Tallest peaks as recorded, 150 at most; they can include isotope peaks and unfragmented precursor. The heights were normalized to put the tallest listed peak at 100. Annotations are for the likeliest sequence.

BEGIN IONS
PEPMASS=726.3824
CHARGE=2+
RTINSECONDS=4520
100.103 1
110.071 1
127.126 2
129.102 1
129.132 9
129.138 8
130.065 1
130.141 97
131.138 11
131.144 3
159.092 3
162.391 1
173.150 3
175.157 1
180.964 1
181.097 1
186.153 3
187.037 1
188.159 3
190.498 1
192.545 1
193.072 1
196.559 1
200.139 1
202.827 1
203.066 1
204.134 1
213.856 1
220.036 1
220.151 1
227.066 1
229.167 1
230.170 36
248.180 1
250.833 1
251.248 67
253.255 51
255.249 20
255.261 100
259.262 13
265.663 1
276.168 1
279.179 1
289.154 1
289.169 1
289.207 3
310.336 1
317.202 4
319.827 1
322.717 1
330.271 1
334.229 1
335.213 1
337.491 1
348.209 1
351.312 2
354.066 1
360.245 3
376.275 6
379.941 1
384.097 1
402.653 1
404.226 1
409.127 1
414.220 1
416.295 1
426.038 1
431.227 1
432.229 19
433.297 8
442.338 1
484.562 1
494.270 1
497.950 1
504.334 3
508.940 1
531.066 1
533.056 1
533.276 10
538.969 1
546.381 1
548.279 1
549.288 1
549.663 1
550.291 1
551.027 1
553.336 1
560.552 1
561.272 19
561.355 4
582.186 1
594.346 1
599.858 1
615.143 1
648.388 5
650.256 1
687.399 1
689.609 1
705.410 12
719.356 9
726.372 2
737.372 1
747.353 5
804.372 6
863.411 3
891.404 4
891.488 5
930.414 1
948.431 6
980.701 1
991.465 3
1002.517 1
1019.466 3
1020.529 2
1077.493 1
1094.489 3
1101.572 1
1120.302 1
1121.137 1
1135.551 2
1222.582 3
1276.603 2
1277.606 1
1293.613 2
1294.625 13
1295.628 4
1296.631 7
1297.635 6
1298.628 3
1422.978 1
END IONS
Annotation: y1 +K(tmt) at 376.275; y2 +G at 433.297; y3 +A at 504.334; y4 +G at 561.355; y5 +S at 648.388; y6 +G at 705.410; y7 +W at 891.488; y8 +E at 1020.529; y9 +D at 1135.551; b1 +(tmt)-S at 317.202; b2 +D at 432.229; b3 +E at 561.272; b4 +W at 747.353; b5 +G at 804.372; b6 +S at 891.404; b7 +G at 948.431; b8 +A at 1019.466; y6-H2O at 687.399; y8-H2O at 1002.517; b2-H2O at 414.220; b7-H2O at 930.414; a1 at 289.207; a3 at 533.276; a4 at 719.356; a6 at 863.411; a8 at 991.465; imm(W) at 159.092; tag ion at 230.170; reporter at 127.126; reporter at 129.132; reporter at 129.138; reporter at 130.141; reporter at 131.138; reporter at 131.144
Top hit: (tmt)-SDEWGSGAGK(tmt)
Certainty: 99%
Mods: a TMT 6/10/11-plex tag on the N-terminus and a TMT 6/10/11-plex tag on K10
Molecular formula: C57[13C]8H100N14[15N]2O21
Calculated monoisotopic mass: 1450.7458 Da
Intensity explained: 47%
Bond coverage: 9 of 9
Precursor neutral mass: 1450.750 Da

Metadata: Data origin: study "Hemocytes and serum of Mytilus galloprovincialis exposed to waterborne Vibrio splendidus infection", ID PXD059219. Taxon: Mytilus galloprovincialis. Mediterranean mussels were challenged with waterborne Vibrio splendidus for 24 hours and hemolymph proteomes were compared with unchallenged controls. Hemocytes and serum were analysed separately, each as a TMT 10-plex of 5 control and 5 infected pools, fractionated into 8 high-pH fractions. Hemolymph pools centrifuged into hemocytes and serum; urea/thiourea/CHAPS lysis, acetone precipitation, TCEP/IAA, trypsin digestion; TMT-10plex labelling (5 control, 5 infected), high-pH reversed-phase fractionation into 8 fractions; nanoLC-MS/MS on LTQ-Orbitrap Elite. Recorded for this sample: run type: fraction series; material: hemocytes; tmt mix: 5 control and 5 Vibrio splendidus infected pools; fraction: high pH fraction 4. Proteins were subjected to digestion with trypsin. What were the spectra measured on? LTQ Orbitrap Elite.